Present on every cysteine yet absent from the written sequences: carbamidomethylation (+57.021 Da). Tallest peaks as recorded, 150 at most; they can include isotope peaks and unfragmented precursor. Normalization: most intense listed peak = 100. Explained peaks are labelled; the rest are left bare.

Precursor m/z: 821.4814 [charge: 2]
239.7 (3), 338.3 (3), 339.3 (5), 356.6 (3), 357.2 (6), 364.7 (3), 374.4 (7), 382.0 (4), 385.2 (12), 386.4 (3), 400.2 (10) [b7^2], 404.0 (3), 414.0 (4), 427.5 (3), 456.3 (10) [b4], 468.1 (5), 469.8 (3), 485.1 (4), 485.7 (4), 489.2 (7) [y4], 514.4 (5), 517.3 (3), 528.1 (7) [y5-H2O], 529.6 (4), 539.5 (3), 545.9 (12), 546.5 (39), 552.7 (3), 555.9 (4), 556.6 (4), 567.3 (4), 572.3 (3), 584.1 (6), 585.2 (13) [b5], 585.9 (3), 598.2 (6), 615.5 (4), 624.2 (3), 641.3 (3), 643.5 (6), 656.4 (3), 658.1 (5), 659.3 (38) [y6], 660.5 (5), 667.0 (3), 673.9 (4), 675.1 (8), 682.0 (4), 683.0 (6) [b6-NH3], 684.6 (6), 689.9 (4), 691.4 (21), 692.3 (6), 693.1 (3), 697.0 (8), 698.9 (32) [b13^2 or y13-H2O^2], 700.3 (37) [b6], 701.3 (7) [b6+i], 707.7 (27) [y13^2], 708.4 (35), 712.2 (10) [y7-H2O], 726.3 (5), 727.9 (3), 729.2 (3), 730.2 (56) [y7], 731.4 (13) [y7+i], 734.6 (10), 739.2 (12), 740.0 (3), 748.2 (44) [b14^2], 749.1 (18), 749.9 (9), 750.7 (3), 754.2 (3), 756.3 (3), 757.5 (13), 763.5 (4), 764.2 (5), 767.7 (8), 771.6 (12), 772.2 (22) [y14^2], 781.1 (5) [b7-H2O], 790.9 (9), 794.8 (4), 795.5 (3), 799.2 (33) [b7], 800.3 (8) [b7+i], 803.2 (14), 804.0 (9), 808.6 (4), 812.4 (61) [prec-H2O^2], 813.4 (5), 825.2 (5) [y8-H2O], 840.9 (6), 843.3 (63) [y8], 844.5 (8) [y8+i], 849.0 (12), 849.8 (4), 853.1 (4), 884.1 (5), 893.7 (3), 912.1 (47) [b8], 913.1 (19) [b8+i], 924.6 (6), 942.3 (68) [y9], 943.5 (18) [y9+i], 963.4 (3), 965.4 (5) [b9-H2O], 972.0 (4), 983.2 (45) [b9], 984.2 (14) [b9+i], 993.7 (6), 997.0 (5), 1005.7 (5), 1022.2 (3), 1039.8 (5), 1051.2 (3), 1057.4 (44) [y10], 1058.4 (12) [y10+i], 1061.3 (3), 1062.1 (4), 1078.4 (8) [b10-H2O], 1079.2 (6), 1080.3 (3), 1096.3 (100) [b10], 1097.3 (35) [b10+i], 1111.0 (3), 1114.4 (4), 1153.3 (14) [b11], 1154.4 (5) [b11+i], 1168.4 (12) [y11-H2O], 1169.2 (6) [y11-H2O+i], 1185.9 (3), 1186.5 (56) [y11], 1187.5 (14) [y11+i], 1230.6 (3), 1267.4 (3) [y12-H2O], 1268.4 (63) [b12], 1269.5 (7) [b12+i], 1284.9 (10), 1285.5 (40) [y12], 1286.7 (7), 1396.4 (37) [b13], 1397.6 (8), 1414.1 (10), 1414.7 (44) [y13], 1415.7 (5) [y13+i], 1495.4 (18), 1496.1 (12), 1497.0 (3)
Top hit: VKEVEDVLAIGDKVK
Confidence: 0.99
Could also be: none
PTMs: none | Formula: C73H128N18O24 | Theoretical neutral mass: 1640.9349 Da | Precursor mass error: +8.1 ppm | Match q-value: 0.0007 | From protein: Polyribonucleotide nucleotidyltransferase (pnp, A0A2T5IRH4) | Position in protein: 663-677 | Observed mass: 1640.948 Da | Order not shown by the fragments: none

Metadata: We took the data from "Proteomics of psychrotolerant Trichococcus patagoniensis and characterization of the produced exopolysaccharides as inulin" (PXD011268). The analysed material came from Trichococcus patagoniensis. The sample: strain: DSM 18806T; material: cells; treatment: growth at 0 °C; extract: French press lysate, in-gel tryptic digest; fraction: gel slice b. Cleaved with trypsin. Instrument: LTQ Orbitrap, CID. Fragment m/z values are accurate only to about 0.5.